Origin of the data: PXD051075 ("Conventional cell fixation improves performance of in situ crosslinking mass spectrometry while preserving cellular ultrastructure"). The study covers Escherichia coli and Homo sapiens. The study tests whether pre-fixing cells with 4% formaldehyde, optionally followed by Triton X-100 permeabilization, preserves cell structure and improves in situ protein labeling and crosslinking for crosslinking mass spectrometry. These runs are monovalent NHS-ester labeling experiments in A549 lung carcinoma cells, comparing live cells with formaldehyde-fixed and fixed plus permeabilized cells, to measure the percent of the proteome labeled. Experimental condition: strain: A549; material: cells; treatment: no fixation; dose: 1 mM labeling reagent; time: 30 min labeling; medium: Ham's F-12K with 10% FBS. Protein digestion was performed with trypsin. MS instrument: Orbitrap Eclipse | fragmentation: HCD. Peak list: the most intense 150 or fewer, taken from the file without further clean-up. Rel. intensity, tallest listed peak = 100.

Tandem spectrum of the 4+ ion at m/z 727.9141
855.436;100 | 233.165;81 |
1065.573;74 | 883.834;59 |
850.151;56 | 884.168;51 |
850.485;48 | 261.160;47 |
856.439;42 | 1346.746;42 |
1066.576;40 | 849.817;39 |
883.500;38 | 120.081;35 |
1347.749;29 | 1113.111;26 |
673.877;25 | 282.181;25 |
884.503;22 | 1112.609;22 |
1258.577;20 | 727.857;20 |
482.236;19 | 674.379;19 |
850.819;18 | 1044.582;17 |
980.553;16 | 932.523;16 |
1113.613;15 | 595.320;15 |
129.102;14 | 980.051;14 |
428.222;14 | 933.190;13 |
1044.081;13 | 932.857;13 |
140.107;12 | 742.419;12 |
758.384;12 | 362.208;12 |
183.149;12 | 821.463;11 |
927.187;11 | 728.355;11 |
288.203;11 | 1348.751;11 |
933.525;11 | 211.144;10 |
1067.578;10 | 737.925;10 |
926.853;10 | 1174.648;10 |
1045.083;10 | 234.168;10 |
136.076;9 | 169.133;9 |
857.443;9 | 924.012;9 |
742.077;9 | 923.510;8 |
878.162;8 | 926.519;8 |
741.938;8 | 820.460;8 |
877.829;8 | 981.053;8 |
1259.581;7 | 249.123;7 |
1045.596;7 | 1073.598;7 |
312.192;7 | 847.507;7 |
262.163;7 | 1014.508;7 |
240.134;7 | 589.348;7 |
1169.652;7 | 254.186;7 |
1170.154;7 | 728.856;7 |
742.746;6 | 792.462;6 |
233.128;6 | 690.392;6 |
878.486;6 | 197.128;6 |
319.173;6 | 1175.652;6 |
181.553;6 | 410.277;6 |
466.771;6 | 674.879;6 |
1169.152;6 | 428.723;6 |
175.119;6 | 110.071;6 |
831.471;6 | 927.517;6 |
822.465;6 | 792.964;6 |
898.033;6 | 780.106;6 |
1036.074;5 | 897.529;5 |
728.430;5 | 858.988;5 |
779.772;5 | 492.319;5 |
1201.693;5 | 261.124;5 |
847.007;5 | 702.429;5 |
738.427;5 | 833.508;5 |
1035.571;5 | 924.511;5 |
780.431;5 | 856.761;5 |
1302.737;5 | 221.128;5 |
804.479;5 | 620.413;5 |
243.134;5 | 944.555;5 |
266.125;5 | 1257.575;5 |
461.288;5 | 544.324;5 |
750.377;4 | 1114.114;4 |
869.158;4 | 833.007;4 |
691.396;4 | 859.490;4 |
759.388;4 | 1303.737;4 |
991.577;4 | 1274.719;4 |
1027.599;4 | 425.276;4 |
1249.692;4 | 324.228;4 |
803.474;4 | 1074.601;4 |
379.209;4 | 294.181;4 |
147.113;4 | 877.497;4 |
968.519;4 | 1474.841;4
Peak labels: 175.119 = y1 +R; 319.173 = y3 +GS; 482.236 = y4 +Y; 595.320 = y5 +I; 758.384 = y6 +Y; 855.436 = y7 +P; 428.222 = y7^2; 968.519 = y8 +I; 1065.573 = y9 +P; 1249.692 = y10 +K(prop); 1346.746 = y11 +P; 673.877 = y11^2; 1474.841 = y12 +K; 737.925 = y12^2; 858.988 = y14^2 +LE; 923.510 = y15^2 +E; 980.051 = y16^2 +I; 1044.081 = y17^2 +Q; 1112.609 = y18^2 +H; 742.077 = y18^3; 1169.152 = y19^2 +L; 779.772 = y19^3; 849.817 = y21^3 +PL; 883.500 = y22^3 +T; 932.523 = y23^3 +F; 261.160 = b2 +IF; 362.208 = b3 +T; 1027.599 = b17^2; 1035.571 = y17-NH3^2; 804.479 = b7-H2O; 466.771 = b8-H2O^2; 233.165 = a2; 183.149 = int(PL-CO); 211.144 = int(PL); 221.128 = int(FT-CO); 233.128 = int(PY-CO); 243.134 = int(IE); 249.123 = int(FT); 254.186 = int(PK(prop)-CO); 261.124 = int(PY); 266.125 = int(HQ); 282.181 = int(PK(prop)); 294.181 = int(TPL-H2O); 312.192 = int(TPL); 324.228 = int(PLL); 379.209 = int(LHQ); 410.277 = int(KPK(prop)); 425.276 = int(TPLL); 461.288 = int(PLLH); 492.319 = int(PK(prop)PI); 589.348 = int(PLLHQ); 702.429 = int(PLLHQI); 110.071 = imm(H); 120.081 = imm(F); 136.076 = imm(Y); 234.168 = a2 iso1; 262.163 = b2 iso1; 428.723 = y7^2 iso1; 674.379 = y11^2 iso1; 674.879 = y11^2 iso2; 738.427 = y12^2 iso1; 759.388 = y6 iso1; 780.106 = y19^3 iso1; 850.151 = y21^3 iso1; 850.485 = y21^3 iso2; 850.819 = y21^3 iso3; 856.439 = y7 iso1; 857.443 = y7 iso2; 859.490 = y14^2 iso1; 883.834 = y22^3 iso1; 884.168 = y22^3 iso2; 884.503 = y22^3 iso3; 924.012 = y15^2 iso1; 924.511 = y15^2 iso2; 932.857 = y23^3 iso1; 933.190 = y23^3 iso2; 933.525 = y23^3 iso3; 980.553 = y16^2 iso1; 981.053 = y16^2 iso2; 1036.074 = y17-NH3^2 iso1; 1044.582 = y17^2 iso1; 1045.083 = y17^2 iso2; 1066.576 = y9 iso1; 1067.578 = y9 iso2; 1113.111 = y18^2 iso1; 1113.613 = y18^2 iso2; 1114.114 = y18^2 iso3; 1169.652 = y19^2 iso1; 1170.154 = y19^2 iso2; 1347.749 = y11 iso1; 1348.751 = y11 iso2
Shortlist: {"IFTPLLHQIELEKPK(prop)PIPYIYGSR": "high"}
Mods: propionylation on K15 | Formula: C140H218N32O35 | Share of listed intensity explained: 78% | Bond coverage: 20 of 23 | Source protein: Glucose-6-phosphate 1-dehydrogenase (G6PD, P11413) | Location: 464-487 | Species: Homo sapiens | Precursor neutral mass: 2907.627 Da | Stretches of unproven order: P4-L5, L11-E12, G22-S23